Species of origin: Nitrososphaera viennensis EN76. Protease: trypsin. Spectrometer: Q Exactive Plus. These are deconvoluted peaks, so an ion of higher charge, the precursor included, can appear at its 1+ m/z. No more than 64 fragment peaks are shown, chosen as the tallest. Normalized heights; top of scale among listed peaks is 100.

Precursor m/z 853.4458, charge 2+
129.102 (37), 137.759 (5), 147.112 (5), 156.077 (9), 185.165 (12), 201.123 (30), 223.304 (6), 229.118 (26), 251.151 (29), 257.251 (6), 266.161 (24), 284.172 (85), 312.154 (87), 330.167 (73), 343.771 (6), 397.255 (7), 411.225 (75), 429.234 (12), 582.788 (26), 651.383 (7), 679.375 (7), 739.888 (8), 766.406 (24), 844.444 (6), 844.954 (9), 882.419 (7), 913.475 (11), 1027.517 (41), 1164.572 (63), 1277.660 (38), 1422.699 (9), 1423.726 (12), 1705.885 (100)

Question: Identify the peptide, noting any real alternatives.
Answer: DLTVIHNFHTMIHK
Conf.: near certain, 99%

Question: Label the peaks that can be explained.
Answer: 1705.885 is parent; 312.154 is b_3-H2O; 284.172 is y_2; 411.225 is b_4-H2O; 330.167 is b_3; 1164.572 is y_9; 1027.517 is y_8; 1277.660 is y_10; 129.102 is y_1-H2O; 201.123 is a_2; 251.151 is internal IH; 582.788 is y_9 2+; 229.118 is b_2; 266.161 is y_2-H2O; 766.406 is y_6; 429.234 is b_4; 913.475 is y_7; 1422.699 is b_12; 397.255 is y_3; 679.375 is b_6; 651.383 is a_6; 844.444 is parent-H2O 2+; 147.112 is y_1

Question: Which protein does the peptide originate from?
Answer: Uncharacterized protein (NVIE_012190, A0A060HQL6), residues 90 to 103.

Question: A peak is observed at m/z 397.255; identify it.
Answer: Identity of m/z 397.255: y_3 - the last 3 residues (IHK), charge 1+.

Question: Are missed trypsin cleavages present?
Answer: The peptide contains none.